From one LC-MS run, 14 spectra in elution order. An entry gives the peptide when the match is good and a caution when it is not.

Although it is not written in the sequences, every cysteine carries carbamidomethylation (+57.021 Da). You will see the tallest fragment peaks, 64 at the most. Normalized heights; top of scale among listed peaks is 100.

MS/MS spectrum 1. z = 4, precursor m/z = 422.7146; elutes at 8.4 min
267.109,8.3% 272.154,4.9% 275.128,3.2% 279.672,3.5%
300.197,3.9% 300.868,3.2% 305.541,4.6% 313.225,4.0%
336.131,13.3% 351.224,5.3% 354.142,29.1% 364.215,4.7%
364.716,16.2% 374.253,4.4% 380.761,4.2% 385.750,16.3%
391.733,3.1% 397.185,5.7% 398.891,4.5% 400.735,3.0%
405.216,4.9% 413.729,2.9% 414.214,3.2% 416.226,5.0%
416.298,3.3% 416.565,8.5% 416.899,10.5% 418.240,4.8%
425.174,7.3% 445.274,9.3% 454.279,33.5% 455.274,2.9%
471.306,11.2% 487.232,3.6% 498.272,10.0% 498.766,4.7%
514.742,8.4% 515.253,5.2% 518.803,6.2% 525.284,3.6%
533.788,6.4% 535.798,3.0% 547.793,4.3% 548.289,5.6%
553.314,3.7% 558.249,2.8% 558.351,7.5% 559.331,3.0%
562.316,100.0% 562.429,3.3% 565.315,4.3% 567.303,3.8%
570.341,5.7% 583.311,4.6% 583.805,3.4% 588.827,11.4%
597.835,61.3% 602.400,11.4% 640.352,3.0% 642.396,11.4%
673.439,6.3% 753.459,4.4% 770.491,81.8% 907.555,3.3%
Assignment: ANRTDESNELSPAKR
Assignment confidence: fairly confident, 90%
Formula: C67H114N24O27 | Backbone bonds with an ion: 4 of 14 | Stretches of unproven order: A1-N8, E9-L10, A13-R15
Assignments: y5++ at 279.672, y3 at 374.253, y7-H2O++ at 391.733, y7++ at 400.735, y4-NH3 at 454.279, y4 at 471.306
Probable second peptide in the scan: AASEHPASVLRK, charge 3, m/z 422.57; its peaks: y3 at 416.298, y5 at 602.400, y6 at 673.439, y7 at 770.491

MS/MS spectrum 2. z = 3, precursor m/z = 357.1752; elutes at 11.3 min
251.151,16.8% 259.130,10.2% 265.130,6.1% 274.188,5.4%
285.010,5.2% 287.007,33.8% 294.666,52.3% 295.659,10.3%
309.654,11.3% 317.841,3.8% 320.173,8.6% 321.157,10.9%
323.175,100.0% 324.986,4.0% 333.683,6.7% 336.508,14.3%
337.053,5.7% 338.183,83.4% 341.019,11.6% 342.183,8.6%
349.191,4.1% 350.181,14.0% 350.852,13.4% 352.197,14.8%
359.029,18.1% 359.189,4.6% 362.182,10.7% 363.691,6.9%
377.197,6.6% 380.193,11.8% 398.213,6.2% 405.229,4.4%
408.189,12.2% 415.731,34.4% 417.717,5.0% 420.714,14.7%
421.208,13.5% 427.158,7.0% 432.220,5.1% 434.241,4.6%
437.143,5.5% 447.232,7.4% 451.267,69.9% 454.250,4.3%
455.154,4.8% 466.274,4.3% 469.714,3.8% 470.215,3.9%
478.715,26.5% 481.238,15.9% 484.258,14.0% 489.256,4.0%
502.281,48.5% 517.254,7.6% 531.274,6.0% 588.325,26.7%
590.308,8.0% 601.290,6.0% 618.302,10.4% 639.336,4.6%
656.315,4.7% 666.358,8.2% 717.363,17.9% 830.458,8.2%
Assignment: LDDSHPMVR
Assignment confidence: fairly confident, 90%
Formula: C44H72N14O15S | Backbone bonds with an ion: 7 of 8 | Stretches of unproven order: V8-R9
Assignments: y2 at 274.188, y5++ at 320.173, y6++ at 363.691, y3 at 405.229, y7++ at 421.208, y8-H2O++ at 469.714, y8-H2O++ M+1 at 470.215, y8++ at 478.715, y4 at 502.281, y5 at 639.336
Probable second peptide in the scan: THLEHIYR, charge 3, m/z 356.86; its peaks: y2 at 338.183, b3 at 352.197, y3 at 451.267, b4 at 481.238, y4 at 588.325, b5 at 618.302, y6 at 830.458

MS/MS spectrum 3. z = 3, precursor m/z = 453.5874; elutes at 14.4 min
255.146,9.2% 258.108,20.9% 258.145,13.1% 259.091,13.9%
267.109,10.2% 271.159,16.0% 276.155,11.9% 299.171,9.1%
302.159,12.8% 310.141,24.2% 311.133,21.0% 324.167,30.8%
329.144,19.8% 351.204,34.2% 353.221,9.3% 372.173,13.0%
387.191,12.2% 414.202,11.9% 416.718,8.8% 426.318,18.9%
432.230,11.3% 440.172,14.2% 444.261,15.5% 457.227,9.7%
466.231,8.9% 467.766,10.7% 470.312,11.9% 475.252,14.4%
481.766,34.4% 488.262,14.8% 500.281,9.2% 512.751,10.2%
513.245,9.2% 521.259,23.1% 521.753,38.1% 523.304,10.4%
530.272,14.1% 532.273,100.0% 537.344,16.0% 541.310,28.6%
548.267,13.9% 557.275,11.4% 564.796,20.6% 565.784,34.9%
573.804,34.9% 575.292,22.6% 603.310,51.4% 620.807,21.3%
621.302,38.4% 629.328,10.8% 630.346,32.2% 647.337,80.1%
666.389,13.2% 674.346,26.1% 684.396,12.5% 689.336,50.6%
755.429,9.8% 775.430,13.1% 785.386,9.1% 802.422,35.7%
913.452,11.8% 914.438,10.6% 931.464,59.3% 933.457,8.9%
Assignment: VLEELKPASSGTK
Assignment confidence: leaning, 80%
Not ruled out: EKLLAEAAGAQEK as its M+1 isotope (doubtful, 10%)
Different peptides fit this precursor.
Assignments, assuming the first: y10-H2O++ at 500.281, y6-H2O at 532.273, y11-H2O++ at 564.796, y11++ at 573.804, y7-H2O at 629.328, y12++ at 630.346, y7 at 647.337, y8 at 775.430
Probable second peptide in the scan: VQAQELNSHFGK, charge 3, m/z 453.23; its peaks: b3 at 299.171, y3 at 351.204, y4 at 488.262, y5 at 575.292, y6 at 689.336, y7 at 802.422, y8 at 931.464

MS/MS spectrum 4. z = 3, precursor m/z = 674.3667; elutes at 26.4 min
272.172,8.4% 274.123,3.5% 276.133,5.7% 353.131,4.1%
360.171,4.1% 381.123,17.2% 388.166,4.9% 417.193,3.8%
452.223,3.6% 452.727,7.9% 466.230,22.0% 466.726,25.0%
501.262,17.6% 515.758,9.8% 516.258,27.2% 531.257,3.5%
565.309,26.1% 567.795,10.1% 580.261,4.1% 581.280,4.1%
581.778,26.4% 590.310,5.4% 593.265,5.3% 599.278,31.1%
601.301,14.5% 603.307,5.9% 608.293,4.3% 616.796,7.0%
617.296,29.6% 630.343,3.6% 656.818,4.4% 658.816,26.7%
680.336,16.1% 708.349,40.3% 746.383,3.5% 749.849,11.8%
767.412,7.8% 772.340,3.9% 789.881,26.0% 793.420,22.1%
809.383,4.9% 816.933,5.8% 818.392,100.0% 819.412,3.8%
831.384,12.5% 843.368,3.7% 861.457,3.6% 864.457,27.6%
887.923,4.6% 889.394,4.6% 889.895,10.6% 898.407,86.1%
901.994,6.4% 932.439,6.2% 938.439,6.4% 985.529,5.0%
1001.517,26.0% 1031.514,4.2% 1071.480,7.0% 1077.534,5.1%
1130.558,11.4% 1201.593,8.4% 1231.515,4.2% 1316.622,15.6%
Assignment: FAGLVTVQKTDGTLVAMNR
Assignment confidence: fairly confident, 90%
Formula: C88H149N25O27S | Backbone bonds with an ion: 8 of 18 | Stretches of unproven order: F1-A2, T6-Q8, T10-D11, G12-L14, V15-R19
Assignments: b3 at 276.133, y5 at 590.310, y11++ at 603.307, y14++ at 767.412, y15++ at 816.933, y8 at 861.457, y17++ at 901.994, y10 at 1077.534
Probable second peptide in the scan: GGICGYVDAEHALDVGYAR, charge 3, m/z 674.98; its peaks: b4 at 388.166, y5 at 565.309, y6 at 680.336, y7 at 793.420, y8 at 864.457, y9 at 1001.517, y10 at 1130.558, y11 at 1201.593, y12 at 1316.622

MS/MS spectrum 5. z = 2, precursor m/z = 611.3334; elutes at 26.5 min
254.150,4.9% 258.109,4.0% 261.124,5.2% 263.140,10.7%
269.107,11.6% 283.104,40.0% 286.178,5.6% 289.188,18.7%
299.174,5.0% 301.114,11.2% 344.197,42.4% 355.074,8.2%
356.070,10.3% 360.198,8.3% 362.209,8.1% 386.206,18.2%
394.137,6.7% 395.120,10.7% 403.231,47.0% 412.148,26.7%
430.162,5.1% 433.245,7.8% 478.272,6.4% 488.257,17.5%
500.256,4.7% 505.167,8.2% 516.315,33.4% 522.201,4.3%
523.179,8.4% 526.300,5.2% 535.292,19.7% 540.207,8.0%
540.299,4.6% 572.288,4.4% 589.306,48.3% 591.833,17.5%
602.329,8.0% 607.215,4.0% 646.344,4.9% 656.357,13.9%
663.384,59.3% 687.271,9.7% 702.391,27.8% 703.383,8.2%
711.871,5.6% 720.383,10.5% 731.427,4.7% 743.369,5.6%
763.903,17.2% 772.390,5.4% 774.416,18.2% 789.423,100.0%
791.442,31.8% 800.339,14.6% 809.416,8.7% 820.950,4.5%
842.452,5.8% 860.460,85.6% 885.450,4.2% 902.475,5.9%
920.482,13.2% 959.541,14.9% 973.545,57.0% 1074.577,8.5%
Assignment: FTLASLTQQGR
Assignment confidence: confident, 99%
Formula: C53H88N16O17 | Backbone bonds with an ion: 7 of 10 | Stretches of unproven order: F1-T2, Q9-R11
Assignments: TLA internal at 286.178, b3-H2O at 344.197, y3 at 360.198, b3 at 362.209, y7-H2O++ at 386.206, b4 at 433.245, y9-H2O++ at 478.272, y4 at 488.257, y5 at 589.306, precursor-H2O++ at 602.329, y6 at 702.391, y7-NH3 at 772.390, y7 at 789.423, y8-H2O at 842.452, y8 at 860.460, y9 at 973.545

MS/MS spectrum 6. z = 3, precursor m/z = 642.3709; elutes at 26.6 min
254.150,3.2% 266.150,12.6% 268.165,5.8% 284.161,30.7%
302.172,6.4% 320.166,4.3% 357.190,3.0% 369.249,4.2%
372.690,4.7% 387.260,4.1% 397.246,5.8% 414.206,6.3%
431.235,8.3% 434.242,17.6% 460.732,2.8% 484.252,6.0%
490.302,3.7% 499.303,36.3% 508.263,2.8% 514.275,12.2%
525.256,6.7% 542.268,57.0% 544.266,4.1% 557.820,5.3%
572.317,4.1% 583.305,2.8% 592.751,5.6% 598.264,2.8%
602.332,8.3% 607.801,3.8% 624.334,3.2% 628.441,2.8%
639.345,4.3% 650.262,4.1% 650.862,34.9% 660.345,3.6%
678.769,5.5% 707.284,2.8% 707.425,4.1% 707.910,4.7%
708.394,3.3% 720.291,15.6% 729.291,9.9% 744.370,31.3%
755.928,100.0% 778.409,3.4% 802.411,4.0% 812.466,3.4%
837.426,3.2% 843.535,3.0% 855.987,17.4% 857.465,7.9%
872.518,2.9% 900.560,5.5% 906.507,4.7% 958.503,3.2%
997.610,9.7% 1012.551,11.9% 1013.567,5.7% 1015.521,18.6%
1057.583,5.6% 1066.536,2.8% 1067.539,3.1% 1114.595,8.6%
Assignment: ITSLPLPPAARPPDAPVGR
Assignment confidence: fairly confident, 90%
Formula: C87H145N25O24 | Backbone bonds with an ion: 7 of 18 | Stretches of unproven order: P5-L6, P8-D14, A15-R19
Assignments: PVG internal at 254.150, PPA internal at 266.150, APV internal at 268.165, b3-H2O at 284.161, b3 at 302.172, b4-H2O at 397.246, y5 at 499.303, y12++ at 602.332, y13++ at 650.862, y15++ at 755.928, y16++ at 812.466, y17++ at 855.987, b9-H2O at 872.518, y18++ at 906.507
Probable second peptide in the scan: RAEGQPPTTQVATLVGTLPYHEAK, charge 4, m/z 641.84; its peaks: b3 at 357.190, y4 at 484.252, b5 at 542.268, y6 at 744.370, b8 at 837.426, y8 at 958.503, y9 at 1015.521, b10 at 1066.536, y10 at 1114.595

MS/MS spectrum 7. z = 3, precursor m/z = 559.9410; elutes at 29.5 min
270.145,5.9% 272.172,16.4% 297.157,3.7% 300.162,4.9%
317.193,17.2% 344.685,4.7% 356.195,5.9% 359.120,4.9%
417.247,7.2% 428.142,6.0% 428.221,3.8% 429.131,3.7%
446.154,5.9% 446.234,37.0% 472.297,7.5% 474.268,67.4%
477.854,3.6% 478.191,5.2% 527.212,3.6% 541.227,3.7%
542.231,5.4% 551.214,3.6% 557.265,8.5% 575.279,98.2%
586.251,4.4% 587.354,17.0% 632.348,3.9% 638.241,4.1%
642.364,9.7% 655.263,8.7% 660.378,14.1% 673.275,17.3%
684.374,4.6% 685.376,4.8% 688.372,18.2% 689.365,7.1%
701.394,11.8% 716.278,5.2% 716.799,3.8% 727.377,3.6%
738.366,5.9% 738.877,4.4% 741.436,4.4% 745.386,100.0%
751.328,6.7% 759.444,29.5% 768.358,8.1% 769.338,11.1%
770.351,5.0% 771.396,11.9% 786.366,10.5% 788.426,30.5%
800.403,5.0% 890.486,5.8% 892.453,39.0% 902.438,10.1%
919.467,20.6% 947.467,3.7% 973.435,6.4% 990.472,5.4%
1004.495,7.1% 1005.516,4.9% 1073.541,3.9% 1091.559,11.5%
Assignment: NIQDDSLFGIEEAAR
Assignment confidence: confident, 99%
Formula: C71H112N20O27 | Backbone bonds with an ion: 9 of 14 | Stretches of unproven order: N1-Q3, A13-R15
Assignments: y3-NH3 at 300.162, y3 at 317.193, y6++ at 344.685, b3 at 356.195, QDD internal at 359.120, y4-H2O at 428.221, QDDS internal at 446.154, y4 at 446.234, y5-H2O at 557.265, y5 at 575.279, b5 at 586.251, b6-H2O at 655.263, b6 at 673.275, y6 at 688.372, y7-H2O at 727.377, y7 at 745.386, b7-H2O at 768.358, b7-NH3 at 769.338, b7 at 786.366, y8 at 892.453, b9-NH3 at 973.435, b9 at 990.472, y9 at 1005.516
Probable second peptide in the scan: KMLVSTVMSNIGLER, charge 3, m/z 559.97; its peaks: y3 at 417.247, b4 at 472.297, y4 at 474.268, y5 at 587.354, b6 at 660.378, y6 at 701.394, b7 at 759.444, y7 at 788.426, b8 at 890.486, y8 at 919.467, b10 at 1091.559

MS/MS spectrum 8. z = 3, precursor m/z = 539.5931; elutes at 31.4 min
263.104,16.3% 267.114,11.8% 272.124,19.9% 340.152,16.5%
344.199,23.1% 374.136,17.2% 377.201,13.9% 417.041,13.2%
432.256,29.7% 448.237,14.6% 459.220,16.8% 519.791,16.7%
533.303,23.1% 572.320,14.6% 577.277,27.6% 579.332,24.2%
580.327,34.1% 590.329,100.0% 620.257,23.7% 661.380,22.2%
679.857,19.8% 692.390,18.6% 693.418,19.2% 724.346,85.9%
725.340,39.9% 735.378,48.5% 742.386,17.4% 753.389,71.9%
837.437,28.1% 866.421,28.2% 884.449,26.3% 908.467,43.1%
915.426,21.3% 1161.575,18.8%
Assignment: EVEFDIMYGTGISR
Assignment confidence: fairly confident, 90%
Formula: C71H109N17O24S | Backbone bonds with an ion: 5 of 13 | Stretches of unproven order: E1-D5, I6-M7, G11-R14
Assignments: b3-H2O at 340.152, y7++ at 377.201, y4 at 432.256, y5 at 533.303, y6-H2O at 572.320, y6 at 590.329, b5 at 620.257, y7-H2O at 735.378, y7 at 753.389, y8-H2O at 866.421

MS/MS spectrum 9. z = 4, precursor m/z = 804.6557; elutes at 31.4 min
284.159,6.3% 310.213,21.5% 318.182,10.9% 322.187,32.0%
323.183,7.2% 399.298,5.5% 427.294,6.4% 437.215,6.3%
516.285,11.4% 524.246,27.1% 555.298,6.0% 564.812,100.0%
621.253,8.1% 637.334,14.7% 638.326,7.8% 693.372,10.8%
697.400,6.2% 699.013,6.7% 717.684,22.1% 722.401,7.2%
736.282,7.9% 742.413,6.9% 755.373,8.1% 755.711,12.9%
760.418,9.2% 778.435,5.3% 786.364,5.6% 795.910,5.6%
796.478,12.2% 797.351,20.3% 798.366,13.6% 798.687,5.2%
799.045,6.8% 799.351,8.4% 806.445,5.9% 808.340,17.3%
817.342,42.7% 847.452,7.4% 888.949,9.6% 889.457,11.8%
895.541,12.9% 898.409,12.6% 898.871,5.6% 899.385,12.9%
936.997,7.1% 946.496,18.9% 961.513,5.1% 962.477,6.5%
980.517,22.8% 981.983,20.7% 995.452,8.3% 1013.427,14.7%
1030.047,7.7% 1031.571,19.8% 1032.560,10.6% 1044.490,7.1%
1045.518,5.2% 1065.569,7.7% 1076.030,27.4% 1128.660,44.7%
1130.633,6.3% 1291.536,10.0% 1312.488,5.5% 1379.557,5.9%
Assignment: KLPAMVGVVAGTCQGCNMNVPPQLYNQLR
Assignment confidence: fairly confident, 90%
Formula: C137H227N41O40S4 | Backbone bonds with an ion: 7 of 28 | Stretches of unproven order: K1-G7, A10-V20, P22-Q23, Y25-R29
Assignments: y8++ at 516.285, PAMVGV internal at 555.298, y9++ at 564.812, y5 at 693.372, b7 at 697.400, b8 at 796.478, y6 at 806.445, b9 at 895.541, y8 at 1031.571, b20++ at 1044.490
Probable second peptide in the scan: LTLVSTYPGTSYDDTCLSDFR, charge 3, m/z 804.37; its peaks: y2 at 322.187, b4 at 427.294, y3 at 437.215, y4 at 524.246, y5 at 637.334, b7 at 778.435, y7 at 898.409

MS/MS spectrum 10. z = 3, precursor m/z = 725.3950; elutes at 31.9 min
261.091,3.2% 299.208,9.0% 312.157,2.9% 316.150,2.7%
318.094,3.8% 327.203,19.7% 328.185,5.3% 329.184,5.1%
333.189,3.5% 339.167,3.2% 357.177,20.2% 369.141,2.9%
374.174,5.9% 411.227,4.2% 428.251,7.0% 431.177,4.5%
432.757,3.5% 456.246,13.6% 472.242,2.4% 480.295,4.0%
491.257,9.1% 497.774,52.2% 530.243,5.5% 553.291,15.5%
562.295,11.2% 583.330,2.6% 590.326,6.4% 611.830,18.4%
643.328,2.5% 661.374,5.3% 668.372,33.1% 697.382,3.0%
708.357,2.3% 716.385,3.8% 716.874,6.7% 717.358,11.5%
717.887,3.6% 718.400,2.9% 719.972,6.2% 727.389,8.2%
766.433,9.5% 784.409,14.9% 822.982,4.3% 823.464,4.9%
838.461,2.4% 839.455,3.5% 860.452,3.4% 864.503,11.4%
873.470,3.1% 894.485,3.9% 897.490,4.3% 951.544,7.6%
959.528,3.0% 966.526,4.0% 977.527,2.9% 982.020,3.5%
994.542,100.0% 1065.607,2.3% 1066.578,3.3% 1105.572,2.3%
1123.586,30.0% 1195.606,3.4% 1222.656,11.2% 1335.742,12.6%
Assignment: VLDSDLPVPSSLSPALAHSLR
Assignment confidence: fairly confident, 90%
Formula: C96H160N26O31 | Backbone bonds with an ion: 7 of 20 | Stretches of unproven order: V1-D3, S4-D5, P7-V8, P9-L12, P14-L16, A17-R21
Assignments: b3 at 328.185, y8++ at 432.757, b5 at 530.243, y5 at 583.330, b6 at 643.328, y13++ at 668.372, y15++ at 766.433, y16++ at 822.982, b8 at 839.455, y8 at 864.503, y9 at 951.544, y13 at 1335.742

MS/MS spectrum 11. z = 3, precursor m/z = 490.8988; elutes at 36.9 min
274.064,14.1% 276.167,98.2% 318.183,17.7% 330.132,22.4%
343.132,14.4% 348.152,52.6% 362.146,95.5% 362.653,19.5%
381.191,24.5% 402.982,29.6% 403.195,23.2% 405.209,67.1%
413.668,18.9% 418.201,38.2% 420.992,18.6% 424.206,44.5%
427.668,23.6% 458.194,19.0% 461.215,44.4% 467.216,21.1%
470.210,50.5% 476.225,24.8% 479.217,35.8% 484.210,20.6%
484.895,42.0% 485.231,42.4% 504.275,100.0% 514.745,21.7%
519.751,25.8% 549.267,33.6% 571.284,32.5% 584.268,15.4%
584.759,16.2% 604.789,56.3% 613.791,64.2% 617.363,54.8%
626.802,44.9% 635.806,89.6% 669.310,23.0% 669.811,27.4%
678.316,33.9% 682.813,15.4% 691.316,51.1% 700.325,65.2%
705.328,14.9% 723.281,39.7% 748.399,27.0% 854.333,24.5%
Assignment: SFAGASSDMLDTIR
Assignment confidence: tentative, 60%
Assignments: y8-NH3++ at 467.216, precursor-H2O+++ at 484.895, precursor-NH3+++ at 485.231, y4 at 504.275, y5 at 617.363, y6 at 748.399, b9 at 854.333

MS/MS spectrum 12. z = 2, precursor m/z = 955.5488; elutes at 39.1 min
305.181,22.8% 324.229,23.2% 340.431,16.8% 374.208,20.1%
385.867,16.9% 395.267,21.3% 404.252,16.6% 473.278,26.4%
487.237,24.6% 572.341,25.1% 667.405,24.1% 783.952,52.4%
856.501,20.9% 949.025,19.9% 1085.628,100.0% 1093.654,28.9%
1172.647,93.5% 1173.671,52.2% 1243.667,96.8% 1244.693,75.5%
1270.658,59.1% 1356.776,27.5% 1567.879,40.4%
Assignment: TLEPLLASPVTAAELVTGK
Assignment confidence: fairly confident, 90%
Formula: C86H148N20O28 | Backbone bonds with an ion: 7 of 18 | Stretches of unproven order: T1-E3, P4-L5, P9-L15, T17-K19
Assignments: y3 at 305.181, PLL internal at 324.229, PLLA internal at 395.267, y4 at 404.252, b6 at 667.405, y16++ at 783.952, y11 at 1085.628, y12 at 1172.647, y13 at 1243.667, y14 at 1356.776

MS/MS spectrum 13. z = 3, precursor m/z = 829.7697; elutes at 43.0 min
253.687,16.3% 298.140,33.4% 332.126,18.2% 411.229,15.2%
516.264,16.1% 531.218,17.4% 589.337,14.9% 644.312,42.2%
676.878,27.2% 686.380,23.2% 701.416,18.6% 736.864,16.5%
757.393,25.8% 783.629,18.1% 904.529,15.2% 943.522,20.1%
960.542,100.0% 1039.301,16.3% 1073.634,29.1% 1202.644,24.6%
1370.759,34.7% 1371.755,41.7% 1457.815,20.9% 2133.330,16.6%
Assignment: AMEAAGILMAASPAELGTTLQEALK
Assignment confidence: fairly confident, 90%
Formula: C107H183N27O36S2 | Backbone bonds with an ion: 9 of 24 | Stretches of unproven order: A1-E3, A4-G6, M9-S12, P13-A14, G17-T19, L20-K25
Assignments: PAE internal at 298.140, b3 at 332.126, b6 at 531.218, b7 at 644.312, y13-H2O++ at 676.878, y6 at 701.416, b8 at 757.393, y9-NH3 at 943.522, y9 at 960.542, y10 at 1073.634, y11 at 1202.644, y13 at 1370.759, y13 M+1 at 1371.755

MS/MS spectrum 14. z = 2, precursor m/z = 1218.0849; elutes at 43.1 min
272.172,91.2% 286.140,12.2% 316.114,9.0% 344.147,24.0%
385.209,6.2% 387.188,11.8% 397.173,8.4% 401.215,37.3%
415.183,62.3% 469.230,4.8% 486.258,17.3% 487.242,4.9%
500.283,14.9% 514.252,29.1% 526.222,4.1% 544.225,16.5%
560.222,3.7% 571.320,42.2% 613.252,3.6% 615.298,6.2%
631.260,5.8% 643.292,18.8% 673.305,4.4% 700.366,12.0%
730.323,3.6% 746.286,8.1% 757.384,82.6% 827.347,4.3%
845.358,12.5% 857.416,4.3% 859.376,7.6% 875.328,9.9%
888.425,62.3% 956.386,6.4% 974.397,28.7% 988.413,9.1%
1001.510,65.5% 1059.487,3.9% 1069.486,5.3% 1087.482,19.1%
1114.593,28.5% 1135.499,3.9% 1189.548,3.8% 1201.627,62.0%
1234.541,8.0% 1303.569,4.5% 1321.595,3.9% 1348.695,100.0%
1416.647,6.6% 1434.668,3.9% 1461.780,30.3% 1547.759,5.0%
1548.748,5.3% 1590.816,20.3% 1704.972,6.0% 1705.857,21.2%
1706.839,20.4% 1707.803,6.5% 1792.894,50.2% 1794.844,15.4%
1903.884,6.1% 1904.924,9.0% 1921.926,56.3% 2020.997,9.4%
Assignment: VEDAVESDEIFSLLMGEAVEPR
Assignment confidence: confident, 99%
Formula: C105H167N25O39S | Backbone bonds with an ion: 18 of 21 | Stretches of unproven order: V1-D3, P21-R22
Assignments: y2 at 272.172, DAV internal at 286.140, EDA internal at 316.114, b3 at 344.147, a4 at 387.188, b4-H2O at 397.173, y3 at 401.215, b4 at 415.183, a5 at 486.258, y4 at 500.283, b5 at 514.252, y5 at 571.320, a6 at 615.298, b6 at 643.292, y6 at 700.366, b7 at 730.323, y7 at 757.384, b8-H2O at 827.347, b8 at 845.358, y8 at 888.425, b9-H2O at 956.386, b9 at 974.397, y9 at 1001.510, a10 at 1059.487, b10 at 1087.482, y10 at 1114.593, y11 at 1201.627, b11 at 1234.541, b12-H2O at 1303.569, y12 at 1348.695, b13-H2O at 1416.647, b13 at 1434.668, y13 at 1461.780, b14 at 1547.759, y14 at 1590.816, y15 at 1705.857, y16 at 1792.894, y17 at 1921.926, y18 at 2020.997

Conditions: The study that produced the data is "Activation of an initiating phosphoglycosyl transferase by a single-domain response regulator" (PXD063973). Sample: Myxococcus xanthus DK 1622. Recorded for this sample: strain: DK1622 background; material: cells. Digestion protease: trypsin. How were the spectra acquired? On Orbitrap Exploris 480, using HCD.